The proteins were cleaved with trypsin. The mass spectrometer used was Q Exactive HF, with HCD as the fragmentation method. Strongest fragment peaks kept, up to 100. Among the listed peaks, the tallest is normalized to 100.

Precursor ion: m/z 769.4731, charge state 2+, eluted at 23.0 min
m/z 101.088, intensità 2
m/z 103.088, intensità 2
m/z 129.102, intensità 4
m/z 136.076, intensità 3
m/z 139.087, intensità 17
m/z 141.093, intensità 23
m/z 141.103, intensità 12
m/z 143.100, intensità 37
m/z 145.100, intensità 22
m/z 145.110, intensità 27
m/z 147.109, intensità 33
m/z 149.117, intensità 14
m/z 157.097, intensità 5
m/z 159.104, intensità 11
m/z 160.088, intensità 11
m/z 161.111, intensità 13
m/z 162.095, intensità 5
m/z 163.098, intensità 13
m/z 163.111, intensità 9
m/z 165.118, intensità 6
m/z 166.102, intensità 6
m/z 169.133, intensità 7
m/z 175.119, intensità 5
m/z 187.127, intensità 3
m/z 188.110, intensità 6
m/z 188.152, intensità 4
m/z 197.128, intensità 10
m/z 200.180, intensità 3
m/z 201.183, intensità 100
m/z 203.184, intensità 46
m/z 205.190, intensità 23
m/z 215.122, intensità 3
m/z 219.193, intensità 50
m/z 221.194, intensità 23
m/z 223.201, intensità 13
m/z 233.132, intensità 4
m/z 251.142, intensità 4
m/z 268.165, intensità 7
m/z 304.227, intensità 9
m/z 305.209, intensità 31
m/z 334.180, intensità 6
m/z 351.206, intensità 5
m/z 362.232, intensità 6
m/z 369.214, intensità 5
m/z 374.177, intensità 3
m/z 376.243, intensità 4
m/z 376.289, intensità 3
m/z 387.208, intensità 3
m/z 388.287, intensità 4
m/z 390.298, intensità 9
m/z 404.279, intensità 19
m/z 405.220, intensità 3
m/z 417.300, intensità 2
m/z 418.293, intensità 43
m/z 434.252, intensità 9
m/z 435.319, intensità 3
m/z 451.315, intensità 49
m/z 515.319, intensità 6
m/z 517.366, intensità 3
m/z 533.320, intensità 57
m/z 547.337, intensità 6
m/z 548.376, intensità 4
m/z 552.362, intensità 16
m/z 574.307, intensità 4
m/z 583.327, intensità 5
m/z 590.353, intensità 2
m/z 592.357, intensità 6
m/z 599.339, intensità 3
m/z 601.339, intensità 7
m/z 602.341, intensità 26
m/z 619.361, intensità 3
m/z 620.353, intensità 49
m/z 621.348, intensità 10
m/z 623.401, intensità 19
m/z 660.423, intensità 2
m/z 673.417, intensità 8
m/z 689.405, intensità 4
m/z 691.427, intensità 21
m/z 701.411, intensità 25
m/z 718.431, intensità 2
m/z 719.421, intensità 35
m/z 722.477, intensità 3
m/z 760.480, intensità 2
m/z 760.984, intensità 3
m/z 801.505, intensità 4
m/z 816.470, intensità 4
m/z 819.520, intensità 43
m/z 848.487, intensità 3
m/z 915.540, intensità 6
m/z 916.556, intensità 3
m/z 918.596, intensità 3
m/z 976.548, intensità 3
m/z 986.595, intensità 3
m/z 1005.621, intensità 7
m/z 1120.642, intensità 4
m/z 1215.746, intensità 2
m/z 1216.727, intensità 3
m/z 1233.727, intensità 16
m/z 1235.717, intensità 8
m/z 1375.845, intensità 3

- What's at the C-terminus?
  It is lysine (K).

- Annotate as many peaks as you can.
  451.32 = y1 | 552.36 = y2 | 623.40 = y3 | 819.52 = y5 | 918.60 = y6 | 1005.62 = y7 | 1120.64 = y8 | 418.29 = b1 | 533.32 = b2 | 620.35 = b3 | 719.42 = b4 | 816.47 = b5 | 915.54 = b6 | 801.51 = y5-H2O | 602.34 = b3-H2O | 701.41 = b4-H2O | 390.30 = a1 | 592.36 = a3 | 691.43 = a4 | 268.17 = internal-PVA | 369.21 = internal-PVAT | 305.21 = cleaved tag

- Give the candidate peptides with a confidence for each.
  {"[+304.2054]-LDSVPVATK[+304.2054]": "high, 99%"}

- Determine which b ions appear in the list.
  b1, b2, b3, b4, b5 and b6.